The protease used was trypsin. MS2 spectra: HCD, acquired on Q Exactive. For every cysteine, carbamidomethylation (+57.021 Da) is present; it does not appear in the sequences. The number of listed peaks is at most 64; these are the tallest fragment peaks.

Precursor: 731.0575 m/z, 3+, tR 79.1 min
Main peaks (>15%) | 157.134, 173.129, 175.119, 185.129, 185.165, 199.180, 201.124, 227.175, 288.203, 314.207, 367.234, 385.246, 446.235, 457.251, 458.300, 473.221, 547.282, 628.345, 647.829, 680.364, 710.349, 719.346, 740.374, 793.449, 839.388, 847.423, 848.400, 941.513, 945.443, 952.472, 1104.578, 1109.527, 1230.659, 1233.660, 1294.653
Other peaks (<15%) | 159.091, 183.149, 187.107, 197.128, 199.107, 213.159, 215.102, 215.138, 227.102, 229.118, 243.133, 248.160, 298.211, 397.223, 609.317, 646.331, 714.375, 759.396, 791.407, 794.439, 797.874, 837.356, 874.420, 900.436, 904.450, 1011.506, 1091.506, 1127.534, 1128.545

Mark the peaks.
248.160 (y2), 458.300 (y4), 1011.506 (y8), 1294.653 (y10), 647.829 (y10 2+), 740.374 (y12 2+), 797.874 (y13 2+), 847.423 (y14 2+), 201.124 (b2), 314.207 (b3), 385.246 (b4), 1230.659 (y10-CH4SO), 367.234 (b4-H2O), 173.129 (a2), 298.211 (internal-ILA), 837.356 (internal-PWDM(ox)YK), 159.091 (Imm-W)

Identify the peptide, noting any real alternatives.
* SILALVDGQPWDM(ox)YKPLTK, probability 99%
Apparently also in the isolation window: TPPEAIALCSSLLEYTPSSR [z=3] - 175.119 (y1), 199.107 (b2), 446.235 (y4), 547.282 (y5), 680.364 (b7), 710.349 (y6), 793.449 (b8), 839.388 (y7), 952.472 (y8), 1127.534 (b11)